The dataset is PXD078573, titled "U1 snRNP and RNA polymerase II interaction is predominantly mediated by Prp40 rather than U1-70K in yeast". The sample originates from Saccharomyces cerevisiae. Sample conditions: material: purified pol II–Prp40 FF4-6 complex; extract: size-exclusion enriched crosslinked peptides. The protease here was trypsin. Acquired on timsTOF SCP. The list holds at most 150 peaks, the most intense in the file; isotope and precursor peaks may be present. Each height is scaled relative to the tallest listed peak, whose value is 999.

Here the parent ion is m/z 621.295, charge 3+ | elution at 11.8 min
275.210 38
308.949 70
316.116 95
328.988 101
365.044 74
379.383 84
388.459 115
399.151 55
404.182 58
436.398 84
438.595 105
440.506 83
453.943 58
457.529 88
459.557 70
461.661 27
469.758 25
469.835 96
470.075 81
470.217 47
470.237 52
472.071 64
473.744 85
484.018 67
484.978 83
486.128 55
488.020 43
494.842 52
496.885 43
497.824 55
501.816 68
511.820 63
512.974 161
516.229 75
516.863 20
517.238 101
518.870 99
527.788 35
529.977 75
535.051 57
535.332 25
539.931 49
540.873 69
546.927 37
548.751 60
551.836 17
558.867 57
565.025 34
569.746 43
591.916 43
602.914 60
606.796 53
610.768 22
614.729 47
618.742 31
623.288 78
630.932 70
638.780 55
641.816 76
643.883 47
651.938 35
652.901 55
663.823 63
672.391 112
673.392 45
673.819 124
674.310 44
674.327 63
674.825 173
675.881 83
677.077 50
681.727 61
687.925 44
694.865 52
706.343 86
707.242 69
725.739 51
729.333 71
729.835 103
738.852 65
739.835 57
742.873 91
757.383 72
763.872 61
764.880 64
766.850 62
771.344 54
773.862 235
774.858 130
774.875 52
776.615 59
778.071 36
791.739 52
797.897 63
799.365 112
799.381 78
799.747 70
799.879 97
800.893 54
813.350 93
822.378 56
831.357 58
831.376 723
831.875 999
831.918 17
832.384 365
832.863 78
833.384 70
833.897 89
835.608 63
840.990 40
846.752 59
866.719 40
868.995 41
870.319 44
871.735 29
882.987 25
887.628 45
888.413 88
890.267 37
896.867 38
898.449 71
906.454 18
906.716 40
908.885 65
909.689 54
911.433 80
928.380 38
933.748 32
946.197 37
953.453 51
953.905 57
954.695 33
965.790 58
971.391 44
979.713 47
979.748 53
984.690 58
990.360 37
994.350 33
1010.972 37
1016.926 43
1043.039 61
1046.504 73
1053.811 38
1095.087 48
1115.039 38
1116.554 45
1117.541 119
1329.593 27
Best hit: SLDAETEAEEDHM(+15.99)LKK
How sure: 0.90
PTMs: oxidation on M13; Chemical formula: C76H124N20O32S; Monoisotopic mass: 1860.8411 Da; Backbone bonds with an ion: 8 of 15; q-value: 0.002; Protein: DNA-directed RNA polymerase II subunit RPB1 (RPO21, P04050); Position in protein: 1247-1262; Observed mass: 1860.863 Da; Stretches of unproven order: S1-L2, A4-E5, A8-D11, M13-L14
Identified fragments:
mz,ion
275.210,y2
535.332,y4
672.391,y5
1116.554,y9
623.288,y10²⁺
673.819,y11²⁺
773.862,y13²⁺
831.376,y14²⁺
516.229,b5
898.449,y7-H2O
1329.593,y11-NH3
641.816,y11-CH4SO²⁺
729.333,y12-H2O²⁺
729.835,y12-NH3²⁺
822.378,y14-H2O²⁺
673.392,y5 iso1
674.327,y11²⁺ iso1
831.875,y14²⁺ iso1
832.384,y14²⁺ iso2